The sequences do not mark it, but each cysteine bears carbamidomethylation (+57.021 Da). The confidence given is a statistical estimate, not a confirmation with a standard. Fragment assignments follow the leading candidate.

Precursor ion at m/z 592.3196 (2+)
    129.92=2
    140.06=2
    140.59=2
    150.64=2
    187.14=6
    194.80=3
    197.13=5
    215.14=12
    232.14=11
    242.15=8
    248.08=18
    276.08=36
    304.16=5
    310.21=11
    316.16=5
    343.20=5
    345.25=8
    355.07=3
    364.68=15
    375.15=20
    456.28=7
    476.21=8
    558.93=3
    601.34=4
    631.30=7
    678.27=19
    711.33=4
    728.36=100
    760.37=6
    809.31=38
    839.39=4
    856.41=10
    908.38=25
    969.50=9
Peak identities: y(2) (304.16); y(5) (631.30); y(5)^2+ (316.16); y(6) (728.36); y(6)^2+ (364.68); y(7) (856.41); y(8) (969.50); b(2) (215.14); b(4) (456.28); y(6)-NH3 (711.33); y(7)-NH3 (839.39); b(2)-H2O (197.13); b(3)-H2O (310.21); a(2) (187.14); internal LQ (242.15); internal TLQ (343.20)
Sequence: ITLQPPTEER
Estimated probability: 0.99
Close rivals: nothing close
Modifications: none; Chemical formula: C51H86N14O18; Share of listed intensity explained: 50%; Bond coverage: 5 of 9; Measured neutral mass: 1182.625 Da

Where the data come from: The biological source of the sample is Ferrimicrobium acidiphilum DSM 19497. Sample conditions: strain: DSM 19497; material: cells. For digestion, trypsin was used. MS2 spectra: HCD, acquired on Orbitrap Fusion.